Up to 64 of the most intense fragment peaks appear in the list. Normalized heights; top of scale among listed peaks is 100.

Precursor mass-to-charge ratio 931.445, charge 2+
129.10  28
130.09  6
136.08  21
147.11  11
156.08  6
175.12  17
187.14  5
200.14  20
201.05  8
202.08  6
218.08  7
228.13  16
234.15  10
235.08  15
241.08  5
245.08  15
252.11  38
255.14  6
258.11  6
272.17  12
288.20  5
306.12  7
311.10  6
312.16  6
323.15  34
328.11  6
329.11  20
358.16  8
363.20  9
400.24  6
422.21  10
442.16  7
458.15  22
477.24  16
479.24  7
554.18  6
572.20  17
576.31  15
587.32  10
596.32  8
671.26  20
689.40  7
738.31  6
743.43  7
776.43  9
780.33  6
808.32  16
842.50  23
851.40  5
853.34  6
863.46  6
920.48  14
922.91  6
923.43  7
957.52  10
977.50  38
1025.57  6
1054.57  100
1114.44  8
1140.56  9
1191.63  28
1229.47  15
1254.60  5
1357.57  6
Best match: (+27.99)-GDQENVHPDVMLVQPR, probability 0.90
Mods: formylation on the N-terminus | Molecular formula: C78H124N24O27S | Calculated monoisotopic mass: 1860.8788 Da | Share of listed intensity explained: 47% | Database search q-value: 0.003 | From protein: Importin subunit beta-1 (Kpnb1, P70168) | Precursor neutral mass: 1860.875 Da | Order not fixed by the main ion series: G1-D2, M11-V13
Assigned peaks:
mz,ion
175.12,y1 +R
272.17,y2 +P
400.24,y3 +Q
743.43,y6 +MLV
842.50,y7 +V
957.52,y8 +D
1054.57,y9 +P
1191.63,y10 +H
596.32,y10++
201.05,b2 +(+27.99)-GD
329.11,b3 +Q
458.15,b4 +E
572.20,b5 +N
671.26,b6 +V
808.32,b7 +H
255.14,y2-NH3
587.32,y10-H2O++
311.10,b3-H2O
554.18,b5-H2O
780.33,a7
200.14,int. VQ-CO
228.13,int. VQ
258.11,int. QE
312.16,int. PDV

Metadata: Origin (species): Mus musculus. The sample: genotype: wild type. Enzyme used for proteolysis: trypsin. The peptide ions were fragmented by HCD.